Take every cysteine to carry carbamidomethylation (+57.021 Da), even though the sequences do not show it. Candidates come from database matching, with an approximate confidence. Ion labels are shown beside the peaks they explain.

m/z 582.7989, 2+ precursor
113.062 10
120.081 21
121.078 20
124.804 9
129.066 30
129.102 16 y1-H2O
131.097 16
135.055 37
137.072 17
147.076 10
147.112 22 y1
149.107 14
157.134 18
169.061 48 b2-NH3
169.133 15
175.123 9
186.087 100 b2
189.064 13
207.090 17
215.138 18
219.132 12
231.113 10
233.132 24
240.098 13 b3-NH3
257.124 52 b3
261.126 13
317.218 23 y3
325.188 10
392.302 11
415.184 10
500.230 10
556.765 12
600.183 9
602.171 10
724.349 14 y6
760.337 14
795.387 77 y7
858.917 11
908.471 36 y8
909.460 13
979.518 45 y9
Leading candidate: GQALADEYGIK - 99%
Modified residues: none
Precursor error: +0.9 ppm
Observed mass: 1163.583 Da

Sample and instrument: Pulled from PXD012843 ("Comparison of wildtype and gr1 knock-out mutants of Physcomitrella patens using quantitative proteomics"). The sample originates from Physcomitrium patens. 15N metabolic labelling of protonema, mill homogenisation, SDS extraction, FASP tryptic digestion; nanoLC C18 50 cm gradient on Q Exactive Plus, positive mode, top-12 HCD data-dependent acquisition. Enzyme: trypsin. Fragmented using HCD.